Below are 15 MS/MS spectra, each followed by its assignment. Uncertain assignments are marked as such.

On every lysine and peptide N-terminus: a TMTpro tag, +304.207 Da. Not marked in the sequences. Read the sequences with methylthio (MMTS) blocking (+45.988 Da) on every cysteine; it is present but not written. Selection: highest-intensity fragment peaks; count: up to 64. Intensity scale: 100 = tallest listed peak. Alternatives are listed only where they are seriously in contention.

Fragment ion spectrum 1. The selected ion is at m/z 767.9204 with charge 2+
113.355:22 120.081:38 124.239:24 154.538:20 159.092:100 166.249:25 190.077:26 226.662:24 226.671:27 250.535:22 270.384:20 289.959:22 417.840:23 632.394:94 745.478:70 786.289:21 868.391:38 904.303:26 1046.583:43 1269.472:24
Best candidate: VIDLWDLAQSA, 0.60; another sequence or form, 0.40
Marked peaks: [(159.092, "immonium W"), (632.394, "b_3+"), (745.478, "b_4+"), (1046.583, "b_6+")]

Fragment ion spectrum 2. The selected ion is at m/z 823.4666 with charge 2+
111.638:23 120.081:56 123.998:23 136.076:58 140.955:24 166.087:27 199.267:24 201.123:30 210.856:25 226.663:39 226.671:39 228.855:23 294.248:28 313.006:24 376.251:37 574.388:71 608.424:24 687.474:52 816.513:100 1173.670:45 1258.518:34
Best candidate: GVLLEIEDLQVN, 0.75; another sequence or form, 0.25
Marked peaks: [(574.388, "b_3+"), (687.474, "b_4+"), (816.513, "b_5+"), (1173.670, "b_8+")]

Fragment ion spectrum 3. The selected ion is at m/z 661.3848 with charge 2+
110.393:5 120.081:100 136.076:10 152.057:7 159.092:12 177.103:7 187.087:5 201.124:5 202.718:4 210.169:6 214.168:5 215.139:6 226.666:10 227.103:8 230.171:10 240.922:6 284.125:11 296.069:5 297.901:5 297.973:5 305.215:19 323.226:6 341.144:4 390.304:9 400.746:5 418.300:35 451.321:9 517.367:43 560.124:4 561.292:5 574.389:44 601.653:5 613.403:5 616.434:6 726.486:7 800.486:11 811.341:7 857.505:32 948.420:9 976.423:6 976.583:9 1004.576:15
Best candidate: LVGPEGFVVT, 0.99
Calculated monoisotopic mass: 1320.7614 Da
From protein: C-1-tetrahydrofolate synthase, cytoplasmic (MTHFD1, P11586)
Marked peaks: [(120.081, "immonium F"), (201.124, "y_2-H2O+"), (227.103, "int(PE)"), (284.125, "int(GPE)"), (305.215, "tag ion"), (341.144, "int(GPEG)"), (390.304, "a_1+"), (418.300, "b_1+"), (517.367, "b_2+"), (574.389, "b_3+"), (800.486, "b_5+"), (857.505, "b_6+"), (976.583, "a_7+"), (1004.576, "b_7+")]

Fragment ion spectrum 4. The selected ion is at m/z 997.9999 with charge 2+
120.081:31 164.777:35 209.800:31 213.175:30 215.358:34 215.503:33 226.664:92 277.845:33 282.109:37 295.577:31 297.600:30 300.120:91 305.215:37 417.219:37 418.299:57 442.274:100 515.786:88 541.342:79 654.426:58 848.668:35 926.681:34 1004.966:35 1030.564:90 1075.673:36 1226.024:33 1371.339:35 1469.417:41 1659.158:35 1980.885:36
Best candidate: HVINFDLPSDIEEY, 0.60; another sequence or form, 0.40
Marked peaks: [(120.081, "immonium F"), (282.109, "int(PSD-H2O)"), (300.120, "int(PSD)"), (305.215, "tag ion"), (442.274, "b_1+"), (541.342, "b_2+"), (654.426, "b_3+"), (1030.564, "b_6+")]

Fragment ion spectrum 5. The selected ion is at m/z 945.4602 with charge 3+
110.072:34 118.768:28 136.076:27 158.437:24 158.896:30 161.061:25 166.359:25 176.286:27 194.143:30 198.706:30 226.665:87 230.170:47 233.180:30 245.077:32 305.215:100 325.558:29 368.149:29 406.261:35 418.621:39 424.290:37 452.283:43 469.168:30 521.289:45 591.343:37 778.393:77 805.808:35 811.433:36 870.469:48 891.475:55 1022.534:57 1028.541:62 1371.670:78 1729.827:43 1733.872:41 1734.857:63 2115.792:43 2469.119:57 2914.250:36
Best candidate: TDQELDETLNDEVGTPPESAITR, 0.90
Calculated monoisotopic mass: 2833.3790 Da
From protein: Tight junction protein 1 (TJP1, Q07157)
Marked peaks: [(305.215, "tag ion"), (406.261, "b_1+"), (521.289, "b_2+"), (778.393, "b_4+"), (870.469, "y_8+"), (891.475, "b_5+"), (1028.541, "y_10+"), (1371.670, "y_13+")]

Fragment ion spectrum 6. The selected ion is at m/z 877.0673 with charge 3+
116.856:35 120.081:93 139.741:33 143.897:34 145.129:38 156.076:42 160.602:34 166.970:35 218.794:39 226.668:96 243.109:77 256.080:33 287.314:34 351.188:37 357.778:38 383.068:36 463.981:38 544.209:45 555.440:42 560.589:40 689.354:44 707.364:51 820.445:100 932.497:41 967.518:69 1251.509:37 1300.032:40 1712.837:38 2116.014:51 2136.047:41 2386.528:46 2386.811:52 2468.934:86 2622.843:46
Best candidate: NSNSLFTLDELIDQDDCISH, 0.90
Calculated monoisotopic mass: 2628.2008 Da
From protein: Zinc finger protein 638 (ZNF638, Q14966)
Marked peaks: [(120.081, "immonium F"), (156.076, "y_1+"), (243.109, "y_2+"), (689.354, "b_4-H2O+"), (707.364, "b_4+"), (820.445, "b_5+"), (967.518, "b_6+")]

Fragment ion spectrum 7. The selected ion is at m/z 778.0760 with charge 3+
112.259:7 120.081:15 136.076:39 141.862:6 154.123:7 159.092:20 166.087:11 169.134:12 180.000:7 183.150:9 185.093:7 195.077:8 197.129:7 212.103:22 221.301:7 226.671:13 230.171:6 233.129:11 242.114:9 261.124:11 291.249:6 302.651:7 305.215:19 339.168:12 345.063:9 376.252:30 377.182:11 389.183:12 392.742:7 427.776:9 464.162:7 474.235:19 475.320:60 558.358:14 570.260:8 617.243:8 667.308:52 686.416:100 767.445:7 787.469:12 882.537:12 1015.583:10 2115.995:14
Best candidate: AVPNPVINPYQPAPPSGYF, 0.90
Calculated monoisotopic mass: 2331.2224 Da
From protein: Polyadenylate-binding protein 1 (PABPC1, P11940)
Marked peaks: [(120.081, "immonium F"), (136.076, "immonium Y"), (166.087, "y_1+"), (169.134, "int(VP-CO)"), (185.093, "int(PS)"), (197.129, "int(VP)"), (212.103, "int(PN)"), (233.129, "int(PY-CO)"), (242.114, "int(PSG)"), (261.124, "int(PY)"), (305.215, "tag ion"), (339.168, "int(PPSG)"), (376.252, "b_1+"), (389.183, "int(PYQ)"), (475.320, "b_2+"), (570.260, "y_5+"), (667.308, "y_6+"), (686.416, "b_4+"), (882.537, "b_6+")]

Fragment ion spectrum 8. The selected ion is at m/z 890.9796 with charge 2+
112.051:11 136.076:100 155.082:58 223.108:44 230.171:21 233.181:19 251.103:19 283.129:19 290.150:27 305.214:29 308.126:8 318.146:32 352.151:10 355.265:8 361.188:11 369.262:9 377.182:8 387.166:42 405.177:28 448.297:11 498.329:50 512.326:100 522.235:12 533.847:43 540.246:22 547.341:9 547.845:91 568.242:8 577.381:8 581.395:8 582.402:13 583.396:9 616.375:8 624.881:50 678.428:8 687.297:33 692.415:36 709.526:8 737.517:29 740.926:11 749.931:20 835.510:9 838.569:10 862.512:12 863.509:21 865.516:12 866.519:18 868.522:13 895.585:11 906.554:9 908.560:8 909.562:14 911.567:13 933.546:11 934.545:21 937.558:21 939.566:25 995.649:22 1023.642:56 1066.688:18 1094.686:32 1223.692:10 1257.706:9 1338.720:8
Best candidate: KTGQAPGYSYT, 0.90
Calculated monoisotopic mass: 1779.9652 Da
From protein: Cytochrome c (CYCS, P99999)
Marked peaks: [(136.076, "immonium Y"), (283.129, "y_2+"), (305.214, "tag ion"), (308.126, "int(GYS)"), (318.146, "int(PGY)"), (352.151, "y_3-H2O+"), (405.177, "int(PGYS)"), (547.845, "b_5++"), (568.242, "int(PGYSY)"), (616.375, "b_7-NH3++"), (624.881, "b_7++"), (687.297, "y_6+"), (709.526, "a_1+"), (737.517, "b_1+"), (740.926, "b_9-H2O++"), (749.931, "b_9++"), (838.569, "b_2+"), (895.585, "b_3+"), (995.649, "a_4+"), (1023.642, "b_4+"), (1066.688, "a_5+"), (1094.686, "b_5+")]

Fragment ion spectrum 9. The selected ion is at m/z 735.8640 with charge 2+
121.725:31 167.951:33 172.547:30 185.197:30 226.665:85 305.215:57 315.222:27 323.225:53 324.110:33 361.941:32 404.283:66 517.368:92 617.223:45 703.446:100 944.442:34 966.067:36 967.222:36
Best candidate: VLWLADCDVS, 0.25; another sequence or form, 0.75
Marked peaks: [(305.215, "tag ion"), (404.283, "b_1+"), (517.368, "b_2+"), (703.446, "b_3+")]

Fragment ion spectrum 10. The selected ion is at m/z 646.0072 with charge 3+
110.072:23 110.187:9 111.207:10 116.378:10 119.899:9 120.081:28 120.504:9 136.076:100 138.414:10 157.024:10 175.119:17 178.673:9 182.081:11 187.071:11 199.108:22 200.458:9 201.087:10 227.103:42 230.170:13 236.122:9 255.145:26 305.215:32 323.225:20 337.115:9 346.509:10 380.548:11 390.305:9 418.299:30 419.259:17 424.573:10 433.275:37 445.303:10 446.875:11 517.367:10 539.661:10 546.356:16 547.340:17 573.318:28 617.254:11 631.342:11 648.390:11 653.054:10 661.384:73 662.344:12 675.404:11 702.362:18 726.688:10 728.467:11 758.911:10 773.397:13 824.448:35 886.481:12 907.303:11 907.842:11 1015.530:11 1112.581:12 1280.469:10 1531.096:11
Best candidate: QIDYPEIAEGIMPR, 0.99
Calculated monoisotopic mass: 1935.0096 Da
From protein: Splicing factor 3A subunit 2 (SF3A2, Q15428)
Marked peaks: [(136.076, "immonium Y"), (175.119, "y_1+"), (255.145, "y_2-NH3+"), (305.215, "tag ion"), (433.275, "b_1+"), (546.356, "b_2+"), (573.318, "y_5+"), (661.384, "b_3+"), (702.362, "y_6+"), (773.397, "y_7+"), (824.448, "b_4+"), (886.481, "y_8+"), (1015.530, "y_9+"), (1112.581, "y_10+")]

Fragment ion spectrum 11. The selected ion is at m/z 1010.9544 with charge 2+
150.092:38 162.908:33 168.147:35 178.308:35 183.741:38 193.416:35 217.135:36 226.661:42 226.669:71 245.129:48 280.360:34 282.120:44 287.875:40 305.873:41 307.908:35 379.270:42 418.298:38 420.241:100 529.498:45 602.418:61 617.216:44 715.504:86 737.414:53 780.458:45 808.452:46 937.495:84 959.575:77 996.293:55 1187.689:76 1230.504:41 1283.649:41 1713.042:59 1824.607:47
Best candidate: DLFGAEPFDPFNCGAA, 0.75; another sequence or form, 0.25
Marked peaks: [(420.241, "b_1+"), (737.414, "b_4+"), (780.458, "a_5+"), (808.452, "b_5+"), (937.495, "b_6+")]

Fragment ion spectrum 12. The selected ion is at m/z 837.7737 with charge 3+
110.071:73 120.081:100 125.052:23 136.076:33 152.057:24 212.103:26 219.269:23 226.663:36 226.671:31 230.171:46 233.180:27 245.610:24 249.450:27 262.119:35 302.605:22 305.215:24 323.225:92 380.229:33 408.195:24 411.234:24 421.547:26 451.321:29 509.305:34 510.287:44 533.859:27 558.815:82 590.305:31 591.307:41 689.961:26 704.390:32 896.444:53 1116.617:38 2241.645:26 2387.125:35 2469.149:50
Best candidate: GNDLTNFTDIPPGGVEEK, 0.85; another sequence or form, 0.15
Calculated monoisotopic mass: 2510.3150 Da
From protein: Enoyl-CoA delta isomerase 2 (ECI2, O75521)
Marked peaks: [(120.081, "immonium F"), (212.103, "int(PGG)"), (305.215, "tag ion"), (451.321, "y_1+"), (510.287, "y_7++"), (558.815, "y_8++"), (591.307, "b_3+"), (704.390, "b_4+"), (1116.617, "y_8+")]

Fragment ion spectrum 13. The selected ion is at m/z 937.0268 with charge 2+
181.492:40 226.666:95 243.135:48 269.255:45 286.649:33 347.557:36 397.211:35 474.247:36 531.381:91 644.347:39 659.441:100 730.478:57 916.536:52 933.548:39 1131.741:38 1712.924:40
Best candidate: LLQAGEENQVLELL, 0.75; another sequence or form, 0.25
Marked peaks: [(531.381, "b_2+"), (659.441, "b_3+"), (730.478, "b_4+"), (916.536, "b_6+")]

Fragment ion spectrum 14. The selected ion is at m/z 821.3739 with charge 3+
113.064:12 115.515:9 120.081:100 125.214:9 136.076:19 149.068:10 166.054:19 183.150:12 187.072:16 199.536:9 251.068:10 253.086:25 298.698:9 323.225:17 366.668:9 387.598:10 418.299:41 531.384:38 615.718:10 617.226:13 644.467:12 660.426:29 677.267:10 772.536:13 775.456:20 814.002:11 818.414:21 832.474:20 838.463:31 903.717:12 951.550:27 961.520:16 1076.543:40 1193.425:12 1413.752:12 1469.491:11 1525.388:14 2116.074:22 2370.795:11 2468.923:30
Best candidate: LLEDGEDFNLGDALDSSNSM(+15.99), 0.90
Calculated monoisotopic mass: 2461.1127 Da
From protein: Keratin, type I cytoskeletal 18 (KRT18, P05783)
Marked peaks: [(120.081, "immonium F"), (166.054, "y_1+"), (187.072, "int(GE)"), (253.086, "y_2+"), (418.299, "b_1+"), (531.384, "b_2+"), (660.426, "b_3+"), (775.456, "b_4+"), (832.474, "b_5+"), (961.520, "b_6+"), (1076.543, "b_7+")]

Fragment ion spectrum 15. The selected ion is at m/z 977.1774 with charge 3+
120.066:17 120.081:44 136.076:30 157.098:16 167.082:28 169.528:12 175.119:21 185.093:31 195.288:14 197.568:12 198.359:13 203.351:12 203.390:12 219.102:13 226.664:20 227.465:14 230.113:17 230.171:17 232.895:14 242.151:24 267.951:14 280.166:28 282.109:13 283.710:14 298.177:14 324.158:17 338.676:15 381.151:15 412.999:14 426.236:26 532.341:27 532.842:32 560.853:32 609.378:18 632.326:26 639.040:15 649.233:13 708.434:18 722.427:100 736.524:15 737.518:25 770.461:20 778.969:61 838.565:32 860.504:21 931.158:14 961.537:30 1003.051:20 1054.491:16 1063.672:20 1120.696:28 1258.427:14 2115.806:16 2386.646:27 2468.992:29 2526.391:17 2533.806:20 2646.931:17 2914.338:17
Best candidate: KTPQGPPEIYSDTQFPSLQST, 0.99
Calculated monoisotopic mass: 2928.5366 Da
From protein: Protein CDV3 homolog (CDV3, Q9UKY7)
Marked peaks: [(120.066, "y_1+"), (120.081, "immonium F"), (136.076, "immonium Y"), (157.098, "int(PS-CO)"), (167.082, "int(PS-H2O)"), (185.093, "int(PS)"), (230.113, "int(TQ)"), (242.151, "int(LQ)"), (280.166, "int(PSL-H2O)"), (298.177, "int(PSL)"), (324.158, "int(PPE)"), (426.236, "int(PSLQ)"), (532.341, "b_4++"), (532.842, "b_4++ isotope"), (560.853, "b_5++"), (609.378, "b_6++"), (632.326, "y_6+"), (722.427, "b_8++"), (737.518, "b_1+"), (770.461, "b_9-NH3++"), (778.969, "b_9++"), (838.565, "b_2+"), (860.504, "b_10++"), (961.537, "b_12++"), (1003.051, "b_13-H2O++"), (1063.672, "b_4+"), (1120.696, "b_5+")]

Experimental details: The material is from Homo sapiens. Conditions of this sample: strain: LNCaP; material: nuclear lysate. Proteins were proteolysed with trypsin. Instrument: Orbitrap Exploris 480; fragmentation: HCD.